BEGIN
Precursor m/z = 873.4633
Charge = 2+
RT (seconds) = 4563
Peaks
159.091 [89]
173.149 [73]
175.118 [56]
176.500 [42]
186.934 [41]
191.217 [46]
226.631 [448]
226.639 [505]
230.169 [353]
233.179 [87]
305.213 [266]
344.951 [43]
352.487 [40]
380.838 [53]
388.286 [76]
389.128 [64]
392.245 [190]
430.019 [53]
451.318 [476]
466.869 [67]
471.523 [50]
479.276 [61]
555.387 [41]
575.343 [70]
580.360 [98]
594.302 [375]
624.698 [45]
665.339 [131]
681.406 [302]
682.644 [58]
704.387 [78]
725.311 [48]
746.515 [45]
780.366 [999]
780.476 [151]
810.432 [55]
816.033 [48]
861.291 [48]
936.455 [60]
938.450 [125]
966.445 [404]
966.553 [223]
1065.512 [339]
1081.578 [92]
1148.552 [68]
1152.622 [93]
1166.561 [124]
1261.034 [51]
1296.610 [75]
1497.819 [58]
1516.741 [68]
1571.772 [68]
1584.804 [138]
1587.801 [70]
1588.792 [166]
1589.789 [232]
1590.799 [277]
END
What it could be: {"(tmtpro)-SSDADWVTEK(tmtpro)": 0.99}
Modified residues: a TMTpro tag on the N-terminus and a TMTpro tag on K10
Precursor error: -0.5 ppm
Cleavages seen: 9 of 9
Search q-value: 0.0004
Annotation:
m/z 159.091: imm(W)
m/z 305.213: tag ion
m/z 389.128: int. SDAD
m/z 392.245: b1
m/z 451.318: y1
m/z 479.276: b2
m/z 580.360: y2
m/z 594.302: b3
m/z 665.339: b4
m/z 681.406: y3
m/z 780.366: b5
m/z 780.476: y4
m/z 938.450: a6
m/z 966.445: b6
m/z 966.553: y5
m/z 1065.512: b7
m/z 1081.578: y6
m/z 1148.552: b8-H2O
m/z 1152.622: y7
m/z 1166.561: b8

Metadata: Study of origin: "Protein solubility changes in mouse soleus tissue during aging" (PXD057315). Sample: Mus musculus. Tissue fractions run on short gels, in-gel trypsin digestion, 18-plex TMT labelling, basic pH reverse phase fractionation, nano C18 LC-MS/MS (90 min gradient) on Orbitrap Exploris 480, data-dependent HCD. Sample details: run type: fraction series; material: soleus muscle; fraction: 54. Proteins were digested with trypsin. Instrument used: Orbitrap Exploris 480. Fragmentation used: HCD.